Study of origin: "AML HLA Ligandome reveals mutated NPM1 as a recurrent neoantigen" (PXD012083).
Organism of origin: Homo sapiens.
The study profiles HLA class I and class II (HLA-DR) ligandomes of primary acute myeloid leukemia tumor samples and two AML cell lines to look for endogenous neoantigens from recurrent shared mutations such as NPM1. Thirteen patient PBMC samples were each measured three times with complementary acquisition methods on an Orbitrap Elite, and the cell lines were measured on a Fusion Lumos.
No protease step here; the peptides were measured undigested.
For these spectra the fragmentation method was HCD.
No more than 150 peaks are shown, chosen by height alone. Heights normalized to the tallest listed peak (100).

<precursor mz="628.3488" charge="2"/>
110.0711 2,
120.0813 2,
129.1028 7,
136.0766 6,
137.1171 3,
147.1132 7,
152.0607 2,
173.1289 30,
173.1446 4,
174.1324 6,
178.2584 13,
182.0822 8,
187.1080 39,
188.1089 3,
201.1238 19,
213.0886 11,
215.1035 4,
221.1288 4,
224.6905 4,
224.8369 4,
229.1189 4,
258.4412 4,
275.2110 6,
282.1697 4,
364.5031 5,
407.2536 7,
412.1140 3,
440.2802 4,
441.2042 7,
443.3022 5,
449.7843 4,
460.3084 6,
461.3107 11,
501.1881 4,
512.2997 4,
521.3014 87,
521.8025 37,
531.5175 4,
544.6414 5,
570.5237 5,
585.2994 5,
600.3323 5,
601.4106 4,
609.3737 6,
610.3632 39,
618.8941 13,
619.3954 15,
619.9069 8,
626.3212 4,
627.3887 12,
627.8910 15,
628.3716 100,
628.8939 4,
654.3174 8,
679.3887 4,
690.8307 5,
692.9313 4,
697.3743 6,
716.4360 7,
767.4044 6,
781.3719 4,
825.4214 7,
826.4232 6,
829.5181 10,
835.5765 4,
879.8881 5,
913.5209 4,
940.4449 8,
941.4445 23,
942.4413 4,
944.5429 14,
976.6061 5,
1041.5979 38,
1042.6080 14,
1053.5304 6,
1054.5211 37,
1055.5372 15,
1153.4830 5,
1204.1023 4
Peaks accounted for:
- 129.1028: y1-H2O
- 147.1132: y1
- 187.1080: a2
- 188.1089: a2 M+1
- 215.1035: b2
- 275.2110: y2
- 512.2997: y9-H2O^2
- 521.3014: y9^2
- 521.8025: y9^2 M+1
- 601.4106: y5
- 716.4360: y6
- 829.5181: y7
- 944.5429: y8
- 1041.5979: y9
- 1042.6080: y9 M+1
Leading candidate: DVPDLDNVIKK
Estimated probability: 99%
Modifications: none | Molecular formula: C55H94N14O19 | Error: +0.9 ppm | Bond coverage: 7 of 10 | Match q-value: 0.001 | From protein: Very-long-chain 3-oxoacyl-CoA reductase (HSD17B12, Q53GQ0) | Organism: Homo sapiens | Stretches of unproven order: D1-V2, N7-I9